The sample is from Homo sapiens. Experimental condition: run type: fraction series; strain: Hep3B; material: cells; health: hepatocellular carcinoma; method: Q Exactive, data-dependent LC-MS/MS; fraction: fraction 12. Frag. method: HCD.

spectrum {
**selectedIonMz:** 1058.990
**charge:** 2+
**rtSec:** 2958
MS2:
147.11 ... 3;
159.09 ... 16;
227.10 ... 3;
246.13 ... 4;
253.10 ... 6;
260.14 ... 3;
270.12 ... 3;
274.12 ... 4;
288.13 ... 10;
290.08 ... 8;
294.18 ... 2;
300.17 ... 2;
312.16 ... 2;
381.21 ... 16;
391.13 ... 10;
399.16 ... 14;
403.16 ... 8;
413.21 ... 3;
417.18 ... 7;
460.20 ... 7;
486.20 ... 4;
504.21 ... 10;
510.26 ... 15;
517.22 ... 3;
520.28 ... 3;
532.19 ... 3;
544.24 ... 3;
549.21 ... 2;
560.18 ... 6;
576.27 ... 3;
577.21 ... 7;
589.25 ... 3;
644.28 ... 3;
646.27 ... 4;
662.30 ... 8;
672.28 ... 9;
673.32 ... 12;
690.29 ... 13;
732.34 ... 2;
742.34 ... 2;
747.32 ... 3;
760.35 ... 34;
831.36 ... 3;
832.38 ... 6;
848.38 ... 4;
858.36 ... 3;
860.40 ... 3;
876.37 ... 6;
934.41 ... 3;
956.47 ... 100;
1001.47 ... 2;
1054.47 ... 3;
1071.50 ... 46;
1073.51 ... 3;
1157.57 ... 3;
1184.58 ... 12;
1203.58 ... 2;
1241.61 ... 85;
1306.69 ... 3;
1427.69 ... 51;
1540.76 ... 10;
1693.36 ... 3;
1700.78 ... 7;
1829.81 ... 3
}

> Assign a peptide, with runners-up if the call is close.
#1 WTEC(cam)LWGIDPVSYESFK - very strong

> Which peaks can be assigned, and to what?
956.47	y8
1241.61	y11
1427.69	y12
1071.50	y9
760.35	y6
159.09	imm W
381.21	y3
510.26	y4
399.16	b3-H2O
690.29	b5
673.32	y5
1184.58	y10
1540.76	y13
288.13	b2
504.21	int. TEC(cam)L
391.13	int. TEC(cam)
672.28	b5-H2O
662.30	a5
403.16	int. EC(cam)L
290.08	int. EC(cam)
577.21	b4
460.20	int. C(cam)LW
1700.78	y14
417.18	b3
876.37	b6
274.12	int. C(cam)L
246.13	int. C(cam)L-CO
848.38	a6
1054.47	y9-NH3
270.12	b2-H2O
147.11	y1
858.36	b6-H2O
576.27	int. PVSYE
517.22	int. C(cam)LWG
589.25	int. EC(cam)LW
260.14	a2
312.16	int. DPV
549.21	a4
742.34	y6-H2O
300.17	int. LW
294.18	y2

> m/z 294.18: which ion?
m/z 294.18 is due to y2, that is, the last 2 residues (FK), charge 1+.

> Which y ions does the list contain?
y1, y2, y3, y4, y5, y6, y8, y9, y10, y11, y12, y13 and y14.